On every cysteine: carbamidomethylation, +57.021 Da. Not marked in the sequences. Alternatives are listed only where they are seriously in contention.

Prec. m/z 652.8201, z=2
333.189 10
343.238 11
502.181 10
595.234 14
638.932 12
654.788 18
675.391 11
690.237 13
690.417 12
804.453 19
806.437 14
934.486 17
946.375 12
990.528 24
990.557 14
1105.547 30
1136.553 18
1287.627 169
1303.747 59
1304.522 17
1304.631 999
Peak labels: y2+ +WK 333.189, y4+ +K[hydroxyisobutyryl]Q 675.391, y5+ +M 806.437, y6+ +Q 934.486, y8+ +SD 1136.553
Best hit: PASDQMK[hydroxyisobutyryl]QWK
Probability: 0.35
Precursor neutral mass: 1303.626 Da

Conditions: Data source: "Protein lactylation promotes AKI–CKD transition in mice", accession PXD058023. Sampled organism(s): Mus musculus. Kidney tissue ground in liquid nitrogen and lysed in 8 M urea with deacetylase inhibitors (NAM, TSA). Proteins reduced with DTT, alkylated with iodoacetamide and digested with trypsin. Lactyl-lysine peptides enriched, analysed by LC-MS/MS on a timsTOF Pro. Experimental condition: material: kidney. Cleavage enzyme: trypsin. Spectra from timsTOF Pro. The peak lists were processed by MaxQuant, which moves fragments of known charge to their 1+ m/z.